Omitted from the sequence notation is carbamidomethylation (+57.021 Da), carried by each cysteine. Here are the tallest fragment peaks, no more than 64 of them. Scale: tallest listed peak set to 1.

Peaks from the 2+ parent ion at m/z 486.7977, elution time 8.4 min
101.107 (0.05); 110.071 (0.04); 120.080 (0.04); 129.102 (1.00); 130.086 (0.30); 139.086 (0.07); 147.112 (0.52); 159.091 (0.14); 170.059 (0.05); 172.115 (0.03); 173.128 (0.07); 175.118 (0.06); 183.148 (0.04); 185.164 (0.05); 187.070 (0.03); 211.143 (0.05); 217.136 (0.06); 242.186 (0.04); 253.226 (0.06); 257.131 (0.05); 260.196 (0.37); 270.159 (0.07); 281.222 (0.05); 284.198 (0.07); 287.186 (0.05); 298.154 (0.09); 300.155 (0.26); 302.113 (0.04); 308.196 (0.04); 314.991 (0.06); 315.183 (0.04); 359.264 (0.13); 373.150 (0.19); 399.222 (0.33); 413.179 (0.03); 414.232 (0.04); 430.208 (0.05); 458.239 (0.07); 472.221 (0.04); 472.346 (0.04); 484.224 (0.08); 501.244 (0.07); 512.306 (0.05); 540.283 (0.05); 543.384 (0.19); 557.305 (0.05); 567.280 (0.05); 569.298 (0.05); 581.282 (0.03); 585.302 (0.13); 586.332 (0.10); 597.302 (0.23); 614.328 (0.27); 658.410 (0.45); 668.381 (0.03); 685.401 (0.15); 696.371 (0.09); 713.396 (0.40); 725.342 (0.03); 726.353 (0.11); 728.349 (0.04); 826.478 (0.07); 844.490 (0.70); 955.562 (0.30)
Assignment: KWDALVIK
Match confidence: 0.99
Mods: none | Elemental formula: C47H77N11O11 | Calculated mass: 971.5804 Da | Share of listed intensity explained: 77% | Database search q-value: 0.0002 | Neutral mass: 971.581 Da | Residues whose order the peaks leave open: none
Matched peaks: y1 at 147.112, y2 at 260.196, y3 at 359.264, y4 at 472.346, y5 at 543.384, y6 at 658.410, y7 at 844.490, b2 at 315.183, b3 at 430.208, b4 at 501.244, b5 at 614.328, b6 at 713.396, b7 at 826.478, y1-H2O at 129.102, y1-NH3 at 130.086, y2-H2O at 242.186, y7-NH3 2+ at 414.232, b2-NH3 at 298.154, b3-NH3 at 413.179, b5-NH3 at 597.302, b6-NH3 at 696.371, a1 at 101.107, a2 at 287.186, a5 at 586.332, a6 at 685.401, int. DA at 187.070, int. ALV at 284.198, int. DAL at 300.155, int. WD at 302.113, int. WDA at 373.150, int. DALV at 399.222, imm. W at 159.091

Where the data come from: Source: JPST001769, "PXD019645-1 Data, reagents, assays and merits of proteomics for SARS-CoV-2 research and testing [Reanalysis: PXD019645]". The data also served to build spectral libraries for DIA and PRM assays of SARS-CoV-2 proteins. The digesting enzyme was trypsin. Instrument: Orbitrap Fusion Lumos.